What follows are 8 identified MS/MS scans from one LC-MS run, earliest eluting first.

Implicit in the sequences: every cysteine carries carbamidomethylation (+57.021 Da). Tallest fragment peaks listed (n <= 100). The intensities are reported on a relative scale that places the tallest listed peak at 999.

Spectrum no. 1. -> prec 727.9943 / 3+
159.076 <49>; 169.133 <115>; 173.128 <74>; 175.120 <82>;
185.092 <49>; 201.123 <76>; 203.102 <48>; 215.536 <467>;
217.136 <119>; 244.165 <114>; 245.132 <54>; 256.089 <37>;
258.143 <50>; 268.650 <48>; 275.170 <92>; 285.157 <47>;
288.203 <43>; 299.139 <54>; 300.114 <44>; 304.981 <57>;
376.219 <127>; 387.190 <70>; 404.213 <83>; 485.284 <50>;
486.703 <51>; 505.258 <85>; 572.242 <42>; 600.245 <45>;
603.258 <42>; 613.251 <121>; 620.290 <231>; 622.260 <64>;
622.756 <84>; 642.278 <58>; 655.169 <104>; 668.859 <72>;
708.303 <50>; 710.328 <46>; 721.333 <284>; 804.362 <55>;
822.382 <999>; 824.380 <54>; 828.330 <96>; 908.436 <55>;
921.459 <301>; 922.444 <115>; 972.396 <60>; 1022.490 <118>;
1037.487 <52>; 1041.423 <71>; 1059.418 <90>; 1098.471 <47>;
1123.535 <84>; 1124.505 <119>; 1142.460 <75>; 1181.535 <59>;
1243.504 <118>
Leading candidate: LMEMHGESGSTTVTTDETGAK (very high)
Interpreted peaks:
822.382,y8
921.459,y9
721.333,y7
620.290,y6
376.219,y4
217.136,a2
1243.504,b12-H2O
1022.490,y10
828.330,b7
275.170,y3
1059.418,b10
505.258,y5
622.756,b12-H2O²⁺+i
1123.535,y11
201.123,y2-NH3
1142.460,b11-H2O
1041.423,b10-H2O
622.260,b12-H2O²⁺
972.396,b9
642.278,b5
804.362,y8-H2O
245.132,b2
486.703,b9²⁺
258.143,y3-NH3
185.092,int. TT-H2O
159.076,int. TG
203.102,int. TT
603.258,y6-NH3

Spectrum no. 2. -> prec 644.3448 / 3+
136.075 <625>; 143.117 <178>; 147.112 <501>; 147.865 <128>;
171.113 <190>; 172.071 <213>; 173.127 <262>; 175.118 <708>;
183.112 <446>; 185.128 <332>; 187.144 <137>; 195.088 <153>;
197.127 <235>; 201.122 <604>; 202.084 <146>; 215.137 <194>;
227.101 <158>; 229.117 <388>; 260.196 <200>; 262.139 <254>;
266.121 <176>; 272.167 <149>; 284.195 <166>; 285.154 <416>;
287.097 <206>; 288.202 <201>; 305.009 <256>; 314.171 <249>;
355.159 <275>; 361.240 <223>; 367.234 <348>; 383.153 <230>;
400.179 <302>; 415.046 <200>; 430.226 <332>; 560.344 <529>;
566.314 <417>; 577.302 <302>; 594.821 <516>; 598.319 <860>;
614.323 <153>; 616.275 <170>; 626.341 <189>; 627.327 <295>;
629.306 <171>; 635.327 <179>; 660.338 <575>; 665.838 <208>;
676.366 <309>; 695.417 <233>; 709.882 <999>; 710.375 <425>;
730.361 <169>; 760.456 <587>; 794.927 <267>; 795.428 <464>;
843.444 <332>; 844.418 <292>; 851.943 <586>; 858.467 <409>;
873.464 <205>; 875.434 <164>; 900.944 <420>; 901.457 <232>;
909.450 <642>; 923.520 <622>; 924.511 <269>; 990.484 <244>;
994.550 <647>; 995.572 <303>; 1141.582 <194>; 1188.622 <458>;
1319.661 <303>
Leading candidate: LDNGLVMGHAYTVTGVRK (very high)
Interpreted peaks:
709.882,y13²⁺
994.550,y9
909.450,y17²⁺
136.075,immonium Y
923.520,y8
201.122,a2
760.456,y7
851.943,y16²⁺
660.338,y12²⁺
560.344,y5
594.821,y11²⁺
147.112,y1
795.428,y15²⁺+i
1188.622,y11
900.944,y17-NH3²⁺
566.314,y10²⁺
285.154,int. NGL
229.117,b2
843.444,y16-NH3²⁺
1319.661,y12
400.179,b4
794.927,y15²⁺
990.484,b10-H2O
383.153,b4-NH3
287.097,int. DNG
266.121,int. GHA
272.167,y5-NH3²⁺

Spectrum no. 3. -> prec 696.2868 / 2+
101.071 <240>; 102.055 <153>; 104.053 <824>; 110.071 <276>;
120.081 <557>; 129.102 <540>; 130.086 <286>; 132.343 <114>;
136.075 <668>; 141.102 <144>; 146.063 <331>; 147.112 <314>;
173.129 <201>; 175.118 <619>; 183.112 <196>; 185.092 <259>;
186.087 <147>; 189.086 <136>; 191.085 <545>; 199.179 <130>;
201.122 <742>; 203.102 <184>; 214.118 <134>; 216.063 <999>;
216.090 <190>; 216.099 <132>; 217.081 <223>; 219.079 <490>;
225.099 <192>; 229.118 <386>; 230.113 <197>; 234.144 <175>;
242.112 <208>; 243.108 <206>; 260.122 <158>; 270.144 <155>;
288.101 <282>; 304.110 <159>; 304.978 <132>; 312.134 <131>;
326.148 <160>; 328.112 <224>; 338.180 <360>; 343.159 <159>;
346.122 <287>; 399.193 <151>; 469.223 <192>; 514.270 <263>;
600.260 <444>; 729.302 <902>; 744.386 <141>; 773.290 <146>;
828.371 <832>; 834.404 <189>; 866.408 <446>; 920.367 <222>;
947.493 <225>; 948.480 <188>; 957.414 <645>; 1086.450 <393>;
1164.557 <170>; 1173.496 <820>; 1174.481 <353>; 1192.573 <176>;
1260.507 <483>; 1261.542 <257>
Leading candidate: MSSEEVEMMYR (very high)
Interpreted peaks:
729.302,y5
828.371,y6
104.053,immonium M
1173.496,y9
201.122,int. EV-CO
136.075,immonium Y
957.414,y7
175.118,y1
191.085,a2
219.079,b2
1260.507,y10
600.260,y4
1086.450,y8
229.118,int. EV
338.180,y2
346.122,int. SEE
288.101,b3-H2O
328.112,int. SEE-H2O
217.081,int. SE
469.223,y3
304.110,int. SSE
102.055,immonium E
189.086,int. SE-CO

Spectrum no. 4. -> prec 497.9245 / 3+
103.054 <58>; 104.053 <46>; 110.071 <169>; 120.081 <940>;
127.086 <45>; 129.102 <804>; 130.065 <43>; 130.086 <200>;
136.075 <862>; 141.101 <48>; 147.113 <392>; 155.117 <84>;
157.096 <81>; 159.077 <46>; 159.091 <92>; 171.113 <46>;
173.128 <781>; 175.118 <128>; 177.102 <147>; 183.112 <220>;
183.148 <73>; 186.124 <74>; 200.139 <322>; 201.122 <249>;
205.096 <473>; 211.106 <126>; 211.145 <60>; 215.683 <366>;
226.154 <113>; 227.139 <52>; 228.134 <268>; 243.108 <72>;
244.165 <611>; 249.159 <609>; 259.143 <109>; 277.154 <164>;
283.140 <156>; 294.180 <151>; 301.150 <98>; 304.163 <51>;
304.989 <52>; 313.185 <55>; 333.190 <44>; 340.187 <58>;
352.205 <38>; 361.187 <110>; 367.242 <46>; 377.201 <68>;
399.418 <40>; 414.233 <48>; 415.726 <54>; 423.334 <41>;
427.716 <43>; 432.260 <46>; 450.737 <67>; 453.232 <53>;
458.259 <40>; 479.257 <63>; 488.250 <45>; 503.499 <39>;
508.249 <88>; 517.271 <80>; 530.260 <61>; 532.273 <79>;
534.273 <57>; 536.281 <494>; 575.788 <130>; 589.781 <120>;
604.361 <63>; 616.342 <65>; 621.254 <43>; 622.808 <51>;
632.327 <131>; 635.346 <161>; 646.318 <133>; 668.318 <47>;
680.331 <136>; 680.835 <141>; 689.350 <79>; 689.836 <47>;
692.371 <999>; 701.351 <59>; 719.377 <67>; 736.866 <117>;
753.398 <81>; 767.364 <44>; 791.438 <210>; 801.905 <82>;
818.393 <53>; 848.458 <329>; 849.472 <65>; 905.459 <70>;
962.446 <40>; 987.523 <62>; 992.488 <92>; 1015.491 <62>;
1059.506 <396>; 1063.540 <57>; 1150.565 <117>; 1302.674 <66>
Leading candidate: TVLYDFHVNQGAK (very high)
Interpreted peaks:
120.081,immonium F
136.075,immonium Y
129.102,y1-H2O
173.128,a2
147.113,y1
200.139,y2-H2O
201.122,b2
183.112,b2-H2O
130.086,y1-NH3
110.071,immonium H
646.318,y11²⁺
589.781,y10²⁺
259.143,y5²⁺
508.249,y9²⁺
753.398,y7
517.271,y5
377.201,y7²⁺
450.737,y8²⁺
616.342,y6
1015.491,y9
488.250,b8²⁺

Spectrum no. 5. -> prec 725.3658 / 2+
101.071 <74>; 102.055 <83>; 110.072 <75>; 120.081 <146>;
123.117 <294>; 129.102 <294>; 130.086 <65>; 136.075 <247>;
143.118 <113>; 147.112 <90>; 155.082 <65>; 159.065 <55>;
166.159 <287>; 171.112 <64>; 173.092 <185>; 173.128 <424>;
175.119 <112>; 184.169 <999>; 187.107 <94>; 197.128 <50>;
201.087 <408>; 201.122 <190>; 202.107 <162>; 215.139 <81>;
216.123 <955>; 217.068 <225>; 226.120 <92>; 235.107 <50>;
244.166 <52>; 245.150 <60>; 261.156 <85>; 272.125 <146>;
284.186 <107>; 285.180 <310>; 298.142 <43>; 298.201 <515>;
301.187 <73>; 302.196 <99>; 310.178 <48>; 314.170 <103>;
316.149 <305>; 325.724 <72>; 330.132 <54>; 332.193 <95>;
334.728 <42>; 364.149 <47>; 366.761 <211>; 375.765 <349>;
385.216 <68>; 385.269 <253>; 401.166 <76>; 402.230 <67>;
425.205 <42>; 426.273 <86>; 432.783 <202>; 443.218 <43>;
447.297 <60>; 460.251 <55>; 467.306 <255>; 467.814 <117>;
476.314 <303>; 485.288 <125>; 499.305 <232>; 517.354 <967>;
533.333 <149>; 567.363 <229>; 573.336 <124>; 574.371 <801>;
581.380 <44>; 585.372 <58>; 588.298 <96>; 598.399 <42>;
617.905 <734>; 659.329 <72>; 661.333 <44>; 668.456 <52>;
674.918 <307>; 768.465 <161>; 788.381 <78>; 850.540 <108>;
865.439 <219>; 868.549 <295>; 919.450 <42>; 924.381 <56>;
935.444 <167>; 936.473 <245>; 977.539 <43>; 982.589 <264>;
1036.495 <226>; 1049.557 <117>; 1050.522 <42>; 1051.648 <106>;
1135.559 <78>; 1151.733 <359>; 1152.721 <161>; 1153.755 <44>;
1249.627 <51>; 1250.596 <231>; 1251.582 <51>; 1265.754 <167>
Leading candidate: AEAELAYELQANK (high)
Interpreted peaks:
201.087,b2
129.102,y1-H2O
136.075,immonium Y
936.473,y8
865.439,y7
173.092,a2
272.125,b3
573.336,y5
1049.557,y9
332.193,y3
147.112,y1
261.156,y2
102.055,immonium E
401.166,b4
101.071,immonium Q
130.086,y1-NH3
460.251,y4
1249.627,y11
443.218,y4-NH3
919.450,y8-NH3

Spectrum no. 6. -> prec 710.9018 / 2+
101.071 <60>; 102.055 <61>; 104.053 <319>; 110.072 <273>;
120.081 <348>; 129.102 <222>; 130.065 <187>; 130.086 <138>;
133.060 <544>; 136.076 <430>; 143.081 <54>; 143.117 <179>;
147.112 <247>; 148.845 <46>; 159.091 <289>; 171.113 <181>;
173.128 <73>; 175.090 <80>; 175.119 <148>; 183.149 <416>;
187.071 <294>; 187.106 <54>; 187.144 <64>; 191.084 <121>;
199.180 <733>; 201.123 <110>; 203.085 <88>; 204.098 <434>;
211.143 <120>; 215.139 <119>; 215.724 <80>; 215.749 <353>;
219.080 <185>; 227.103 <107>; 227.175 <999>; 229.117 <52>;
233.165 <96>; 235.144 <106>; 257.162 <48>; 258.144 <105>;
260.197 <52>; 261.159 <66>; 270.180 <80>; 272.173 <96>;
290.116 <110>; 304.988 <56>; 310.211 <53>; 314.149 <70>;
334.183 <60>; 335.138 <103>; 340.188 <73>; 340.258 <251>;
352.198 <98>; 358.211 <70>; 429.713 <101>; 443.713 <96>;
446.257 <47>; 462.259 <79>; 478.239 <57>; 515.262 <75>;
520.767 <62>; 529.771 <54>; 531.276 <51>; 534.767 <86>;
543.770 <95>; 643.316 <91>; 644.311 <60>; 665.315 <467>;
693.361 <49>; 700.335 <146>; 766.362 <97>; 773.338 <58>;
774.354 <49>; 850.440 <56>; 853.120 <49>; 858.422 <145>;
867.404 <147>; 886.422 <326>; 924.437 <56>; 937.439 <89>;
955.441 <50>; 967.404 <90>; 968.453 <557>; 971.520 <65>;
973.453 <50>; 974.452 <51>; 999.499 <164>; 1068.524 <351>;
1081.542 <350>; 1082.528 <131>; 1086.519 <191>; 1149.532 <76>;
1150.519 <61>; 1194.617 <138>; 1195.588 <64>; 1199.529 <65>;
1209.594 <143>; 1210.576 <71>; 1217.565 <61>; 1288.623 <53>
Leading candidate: LLIITTTPYEEK (very high)
Interpreted peaks:
227.175,b2
199.180,a2
968.453,y8
665.315,y5
136.076,immonium Y
1081.542,y9
340.258,b3
147.112,y1
129.102,y1-H2O
867.404,y7
130.086,y1-NH3
1194.617,y10
258.144,y2-H2O
766.362,y6
102.055,immonium E

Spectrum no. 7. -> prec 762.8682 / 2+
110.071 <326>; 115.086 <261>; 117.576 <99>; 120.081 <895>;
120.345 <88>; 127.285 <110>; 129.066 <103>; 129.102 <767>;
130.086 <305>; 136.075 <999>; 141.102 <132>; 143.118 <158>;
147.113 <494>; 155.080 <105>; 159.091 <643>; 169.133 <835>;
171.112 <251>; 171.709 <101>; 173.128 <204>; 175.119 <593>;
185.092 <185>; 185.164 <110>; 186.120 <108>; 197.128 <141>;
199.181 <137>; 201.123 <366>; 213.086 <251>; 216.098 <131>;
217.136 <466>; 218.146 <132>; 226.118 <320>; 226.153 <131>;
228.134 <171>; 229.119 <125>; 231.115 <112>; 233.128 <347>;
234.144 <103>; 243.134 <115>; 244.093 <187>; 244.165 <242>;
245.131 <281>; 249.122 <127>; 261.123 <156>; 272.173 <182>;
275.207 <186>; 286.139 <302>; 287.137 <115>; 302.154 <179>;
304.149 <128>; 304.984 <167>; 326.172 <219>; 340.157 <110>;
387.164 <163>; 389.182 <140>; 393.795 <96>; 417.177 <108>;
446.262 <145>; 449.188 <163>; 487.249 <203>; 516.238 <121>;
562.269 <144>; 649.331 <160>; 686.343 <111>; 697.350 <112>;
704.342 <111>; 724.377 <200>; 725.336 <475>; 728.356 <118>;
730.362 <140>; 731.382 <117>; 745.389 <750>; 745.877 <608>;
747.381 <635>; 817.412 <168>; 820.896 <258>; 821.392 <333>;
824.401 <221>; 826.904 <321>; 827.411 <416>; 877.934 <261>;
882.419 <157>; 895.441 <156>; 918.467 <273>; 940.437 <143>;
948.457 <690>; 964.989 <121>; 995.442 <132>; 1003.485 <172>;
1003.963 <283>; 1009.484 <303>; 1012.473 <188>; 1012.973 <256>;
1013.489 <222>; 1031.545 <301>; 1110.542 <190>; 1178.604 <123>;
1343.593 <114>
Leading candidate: LDWTNAVYLCNR (very high)
Interpreted peaks:
136.075,immonium Y
159.091,immonium W
175.119,y1
725.336,y5
201.123,a2
1009.484,y8
824.401,y6
1110.542,y9
449.188,y3
895.441,y7
562.269,y4
229.119,b2
516.238,b4

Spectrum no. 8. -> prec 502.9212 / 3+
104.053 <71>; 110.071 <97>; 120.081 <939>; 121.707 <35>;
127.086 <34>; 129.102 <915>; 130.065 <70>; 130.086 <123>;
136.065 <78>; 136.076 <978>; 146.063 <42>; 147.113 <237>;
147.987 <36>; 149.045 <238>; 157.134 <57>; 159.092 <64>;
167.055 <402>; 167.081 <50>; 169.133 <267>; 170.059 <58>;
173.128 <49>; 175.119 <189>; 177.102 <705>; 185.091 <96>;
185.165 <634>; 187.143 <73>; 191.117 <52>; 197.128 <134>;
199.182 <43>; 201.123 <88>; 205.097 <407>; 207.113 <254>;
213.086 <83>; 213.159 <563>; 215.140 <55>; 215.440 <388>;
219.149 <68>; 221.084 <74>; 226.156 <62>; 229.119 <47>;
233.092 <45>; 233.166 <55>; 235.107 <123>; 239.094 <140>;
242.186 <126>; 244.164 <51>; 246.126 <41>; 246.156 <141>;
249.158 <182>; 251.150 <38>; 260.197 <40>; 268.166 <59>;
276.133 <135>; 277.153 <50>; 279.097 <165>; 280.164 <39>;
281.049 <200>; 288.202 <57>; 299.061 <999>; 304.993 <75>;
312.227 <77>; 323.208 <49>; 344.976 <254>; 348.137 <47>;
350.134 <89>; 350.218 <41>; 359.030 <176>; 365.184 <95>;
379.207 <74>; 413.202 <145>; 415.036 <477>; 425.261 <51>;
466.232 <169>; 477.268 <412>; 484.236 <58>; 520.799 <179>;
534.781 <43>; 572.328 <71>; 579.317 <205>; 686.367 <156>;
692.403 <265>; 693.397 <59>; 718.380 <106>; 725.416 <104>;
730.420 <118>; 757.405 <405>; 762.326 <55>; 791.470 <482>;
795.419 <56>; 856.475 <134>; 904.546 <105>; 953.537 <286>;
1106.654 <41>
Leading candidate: GFAYDPVANFHLR (very high)
Interpreted peaks:
136.076,immonium Y
120.081,immonium F
177.102,a2
477.268,y8²⁺
205.097,b2
757.405,y6
953.537,y8
175.119,y1
686.367,y5
276.133,b3
856.475,y7
110.071,immonium H
350.134,int. AYD
379.207,y6²⁺
572.328,y4
268.166,int. PVA
288.202,y2
425.261,y3
534.781,y9²⁺

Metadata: Digestion: trypsin. Instrument and fragmentation method: Q Exactive HF-X, HCD.